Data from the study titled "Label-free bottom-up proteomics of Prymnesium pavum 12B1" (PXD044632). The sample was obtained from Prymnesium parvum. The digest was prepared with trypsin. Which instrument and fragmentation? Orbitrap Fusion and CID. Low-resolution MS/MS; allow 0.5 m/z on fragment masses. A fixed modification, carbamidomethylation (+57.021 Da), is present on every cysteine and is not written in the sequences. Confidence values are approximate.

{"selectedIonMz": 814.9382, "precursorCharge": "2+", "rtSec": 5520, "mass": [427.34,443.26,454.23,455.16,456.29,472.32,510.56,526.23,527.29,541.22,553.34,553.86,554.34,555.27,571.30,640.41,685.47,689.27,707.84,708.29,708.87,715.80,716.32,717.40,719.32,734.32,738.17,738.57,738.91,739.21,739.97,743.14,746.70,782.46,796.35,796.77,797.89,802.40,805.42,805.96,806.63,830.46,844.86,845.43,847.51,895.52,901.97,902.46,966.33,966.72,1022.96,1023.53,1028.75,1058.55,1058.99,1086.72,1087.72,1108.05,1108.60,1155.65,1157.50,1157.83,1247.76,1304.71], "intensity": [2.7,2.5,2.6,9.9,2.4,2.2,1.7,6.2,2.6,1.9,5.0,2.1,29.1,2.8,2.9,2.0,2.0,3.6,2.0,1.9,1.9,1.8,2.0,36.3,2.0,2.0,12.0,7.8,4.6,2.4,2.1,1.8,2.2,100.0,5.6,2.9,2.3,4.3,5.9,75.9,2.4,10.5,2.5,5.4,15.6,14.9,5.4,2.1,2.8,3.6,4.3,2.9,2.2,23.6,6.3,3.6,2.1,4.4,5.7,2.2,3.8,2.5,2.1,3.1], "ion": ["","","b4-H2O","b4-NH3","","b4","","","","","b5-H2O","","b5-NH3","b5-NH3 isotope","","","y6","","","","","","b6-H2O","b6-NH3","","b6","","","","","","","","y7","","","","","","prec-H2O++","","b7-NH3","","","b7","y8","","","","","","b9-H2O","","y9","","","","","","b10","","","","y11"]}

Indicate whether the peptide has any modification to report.
No, nothing to report.

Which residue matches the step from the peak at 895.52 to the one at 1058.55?
A gap of 163.03 fits tyrosine (Y), residue mass 163.06.

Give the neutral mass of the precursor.
1627.862 Da, obtained as 2 × (m/z − 1.00728).

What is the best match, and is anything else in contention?
QPVFVYIPPNGELR
Chance of being right: 99%
Close rivals: none found

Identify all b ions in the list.
b4, b6, b7 and b10.

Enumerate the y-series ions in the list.
y6, y7, y8, y9 and y11.